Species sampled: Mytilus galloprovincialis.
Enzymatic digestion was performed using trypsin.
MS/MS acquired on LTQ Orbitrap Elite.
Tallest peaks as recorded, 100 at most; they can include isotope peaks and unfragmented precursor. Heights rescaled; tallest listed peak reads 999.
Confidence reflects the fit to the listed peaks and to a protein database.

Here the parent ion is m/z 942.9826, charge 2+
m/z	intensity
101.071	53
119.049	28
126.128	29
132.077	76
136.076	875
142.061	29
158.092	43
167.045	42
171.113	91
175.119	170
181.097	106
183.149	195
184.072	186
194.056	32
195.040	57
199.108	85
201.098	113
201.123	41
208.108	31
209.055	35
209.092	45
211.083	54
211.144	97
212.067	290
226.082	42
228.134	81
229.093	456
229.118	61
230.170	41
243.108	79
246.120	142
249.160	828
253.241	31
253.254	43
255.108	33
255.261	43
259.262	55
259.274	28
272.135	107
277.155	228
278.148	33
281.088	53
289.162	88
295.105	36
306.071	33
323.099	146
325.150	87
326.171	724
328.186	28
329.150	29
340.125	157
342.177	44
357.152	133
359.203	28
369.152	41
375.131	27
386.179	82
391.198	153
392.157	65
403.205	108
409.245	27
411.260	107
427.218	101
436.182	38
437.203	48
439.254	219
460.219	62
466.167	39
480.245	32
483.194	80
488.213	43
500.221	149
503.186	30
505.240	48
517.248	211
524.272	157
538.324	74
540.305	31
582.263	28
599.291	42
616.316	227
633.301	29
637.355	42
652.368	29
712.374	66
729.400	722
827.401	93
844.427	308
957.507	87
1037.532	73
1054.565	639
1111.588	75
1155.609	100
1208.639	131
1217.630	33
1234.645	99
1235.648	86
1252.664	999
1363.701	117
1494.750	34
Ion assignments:
y1 +R	175.119
y2 +N	289.162
y3 +N	403.205
y4 +N	517.248
y5 +V	616.316
y6 +I	729.400
y7 +D	844.427
y8 +I	957.507
y9 +P	1054.565
y10 +T	1155.609
y11 +P	1252.664
b2 +YI	277.155
b3 +N	391.198
b4 +N	505.240
b5 +Q	633.301
y1-NH3	158.092
y2-NH3	272.135
y3-NH3	386.179
y4-NH3	500.221
y5-NH3	599.291
y6-NH3	712.374
y7-NH3	827.401
y9-NH3	1037.532
y11-H2O	1234.645
y12-NH3	1363.701
b4-NH3	488.213
a2	249.160
internal-PT-CO	171.113
internal-PT-H2O	181.097
internal-PI-CO	183.149
internal-PT	199.108
internal-NN-CO	201.098
internal-ID-CO	201.123
internal-PI	211.144
internal-IN	228.134
internal-NN	229.093
internal-ID	229.118
internal-NQ	243.108
internal-PID	326.171
internal-DIV	328.186
internal-INN	342.177
internal-NNQ	357.152
internal-PTPI	409.245
internal-TPID	427.218
internal-PIDI	439.254
internal-PTPID	524.272
internal-PIDIV	538.324
internal-PTPIDI	637.355
internal-PIDIVN	652.368
immonium Q	101.071
immonium Y	136.076
tag reporter	126.128
y11-H2O isotope	1235.648
Best match: YINNQPTPIDIVNNNR (99%)
Modified residues: none
Precursor error: +0.9 ppm
Matched intensity: 78%
Bond coverage: 14 of 15
Source protein: Hemicentin (MGAL_10B047027, A0A8B6FU41)
Precursor neutral mass: 1883.951 Da